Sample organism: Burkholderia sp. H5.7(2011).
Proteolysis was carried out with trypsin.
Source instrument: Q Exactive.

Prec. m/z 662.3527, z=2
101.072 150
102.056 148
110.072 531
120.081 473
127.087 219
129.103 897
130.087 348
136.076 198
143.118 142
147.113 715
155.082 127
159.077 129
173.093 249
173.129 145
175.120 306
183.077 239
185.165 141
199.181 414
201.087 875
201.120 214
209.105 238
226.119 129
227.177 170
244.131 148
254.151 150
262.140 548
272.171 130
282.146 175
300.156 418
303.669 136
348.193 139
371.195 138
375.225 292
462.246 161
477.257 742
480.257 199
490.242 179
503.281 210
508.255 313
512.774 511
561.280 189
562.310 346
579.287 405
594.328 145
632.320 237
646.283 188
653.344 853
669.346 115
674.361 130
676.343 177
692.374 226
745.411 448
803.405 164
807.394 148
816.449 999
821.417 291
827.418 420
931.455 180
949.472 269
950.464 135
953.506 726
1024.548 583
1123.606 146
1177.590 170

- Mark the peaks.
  {"y(1) +K": 147.113, "y(2) +D": 262.140, "y(3) +L": 375.225, "y(4) +Q": 503.281, "y(5) +E": 632.320, "y(6) +I": 745.411, "y(7) +A": 816.449, "y(8) +H": 953.506, "y(8)^2": 477.257, "y(9) +A": 1024.548, "y(9)^2": 512.774, "y(10) +V": 1123.606, "y(10)^2": 562.310, "b(2) +EA": 201.087, "b(3) +V": 300.156, "b(4) +A": 371.195, "b(5) +H": 508.255, "b(6) +A": 579.287, "b(7) +I": 692.374, "b(8) +E": 821.417, "b(9) +Q": 949.472, "b(11) +LD": 1177.590, "y(1)-18": 129.103, "y(1)-17": 130.087, "y(2)-18": 244.131, "b(2)-18": 183.077, "b(3)-18": 282.146, "b(5)-18": 490.242, "b(6)-18": 561.280, "b(7)-18": 674.361, "b(8)-18": 803.405, "a(1)": 102.056, "a(2)": 173.093, "a(5)": 480.257, "parent-18^2": 653.344, "internal AH": 209.105, "Q immonium": 101.072, "H immonium": 110.072}

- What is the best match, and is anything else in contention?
  EAVAHAIEQLDK [99%]